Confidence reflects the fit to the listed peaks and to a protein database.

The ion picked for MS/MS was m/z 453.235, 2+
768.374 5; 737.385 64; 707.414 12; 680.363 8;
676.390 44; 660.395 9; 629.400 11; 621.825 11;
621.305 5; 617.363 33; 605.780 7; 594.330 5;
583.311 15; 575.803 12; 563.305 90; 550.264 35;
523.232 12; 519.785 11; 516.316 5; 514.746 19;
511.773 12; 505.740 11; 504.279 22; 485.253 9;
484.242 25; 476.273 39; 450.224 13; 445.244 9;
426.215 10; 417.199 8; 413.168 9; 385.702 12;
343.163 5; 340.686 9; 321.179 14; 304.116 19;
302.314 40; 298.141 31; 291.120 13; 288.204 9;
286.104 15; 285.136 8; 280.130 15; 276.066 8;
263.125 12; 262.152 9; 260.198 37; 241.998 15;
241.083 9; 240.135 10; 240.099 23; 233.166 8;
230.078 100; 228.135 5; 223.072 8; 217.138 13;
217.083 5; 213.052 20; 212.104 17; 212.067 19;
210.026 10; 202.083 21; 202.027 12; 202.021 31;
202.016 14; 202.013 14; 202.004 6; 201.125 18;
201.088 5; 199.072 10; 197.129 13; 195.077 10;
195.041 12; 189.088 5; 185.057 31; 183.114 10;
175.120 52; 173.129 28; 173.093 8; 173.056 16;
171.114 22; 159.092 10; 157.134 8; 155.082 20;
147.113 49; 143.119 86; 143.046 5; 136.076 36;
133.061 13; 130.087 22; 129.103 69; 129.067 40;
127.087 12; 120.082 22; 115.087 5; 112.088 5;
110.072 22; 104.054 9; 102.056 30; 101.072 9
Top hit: DNLSDTLK
Probability correct: 98%
Modifications: none | Elemental formula: C37H64N10O16 | Bonds covered: 5 of 7 | Organism: Bos taurus | Observed mass: 904.455 Da
Matched peaks: {"y1-H2O": 129.103, "y1-NH3": 130.087, "y1": 147.113, "a2": 202.083, "b2-H2O": 212.067, "b2-NH3": 213.052, "b2": 230.078, "y2": 260.198, "internal SDT-H2O": 286.104, "internal SDT": 304.116, "b3": 343.163, "b4-NH3": 413.168, "internal LSDT": 417.199, "y4": 476.273, "y5": 563.305, "y6": 676.390}

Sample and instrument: Species of origin: Bos taurus. Cleavage enzyme: trypsin. Acquisition was done on Q Exactive.